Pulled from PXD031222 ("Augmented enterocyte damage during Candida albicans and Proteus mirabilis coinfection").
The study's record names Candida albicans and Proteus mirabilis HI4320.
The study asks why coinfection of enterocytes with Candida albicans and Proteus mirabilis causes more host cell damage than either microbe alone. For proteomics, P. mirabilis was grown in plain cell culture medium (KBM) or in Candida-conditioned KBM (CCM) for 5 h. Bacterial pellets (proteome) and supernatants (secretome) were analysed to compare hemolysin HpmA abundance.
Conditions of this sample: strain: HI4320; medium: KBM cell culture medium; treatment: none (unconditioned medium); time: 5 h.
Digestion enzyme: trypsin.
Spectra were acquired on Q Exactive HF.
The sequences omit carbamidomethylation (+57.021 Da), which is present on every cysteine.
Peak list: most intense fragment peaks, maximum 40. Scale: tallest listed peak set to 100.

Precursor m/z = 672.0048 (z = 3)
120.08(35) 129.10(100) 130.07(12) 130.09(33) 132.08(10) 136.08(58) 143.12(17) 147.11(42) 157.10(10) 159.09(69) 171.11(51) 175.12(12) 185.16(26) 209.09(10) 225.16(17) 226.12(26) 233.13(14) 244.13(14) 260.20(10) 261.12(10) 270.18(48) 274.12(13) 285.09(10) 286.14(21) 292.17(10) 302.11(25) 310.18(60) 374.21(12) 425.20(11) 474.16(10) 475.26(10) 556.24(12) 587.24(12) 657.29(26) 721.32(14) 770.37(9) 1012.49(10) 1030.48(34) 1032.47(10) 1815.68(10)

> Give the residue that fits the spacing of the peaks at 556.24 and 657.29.
gap=101.05; residue=threonine (T); residue mass=101.05

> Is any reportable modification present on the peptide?
Negative.

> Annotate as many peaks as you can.
147.11: y(1) +K
310.18: y(2) +Y
425.20: y(3) +D
556.24: y(4) +M
657.29: y(5) +T
770.37: y(6) +L
1030.48: y(8) +PY
171.11: b(2) +LG
270.18: b(3) +V
129.10: y(1)-H2O
130.09: y(1)-NH3
292.17: y(2)-H2O
1012.49: y(8)-H2O
143.12: a(2)
157.10: int. GV
233.13: int. PY-CO
244.13: int. DK
261.12: int. PY
274.12: int. DW-CO
286.14: int. LGD
302.11: int. DW
374.21: int. PYL
721.32: int. PYLTMD
136.08: immonium Y
159.09: immonium W

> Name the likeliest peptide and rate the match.
LGVLGDWDKPYLTMDYK
Confidence: almost certain
Not ruled out: -

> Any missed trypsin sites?
Missed sites: 0.

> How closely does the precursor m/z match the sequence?
+0.4 ppm, based on a calculated m/z of 672.0045.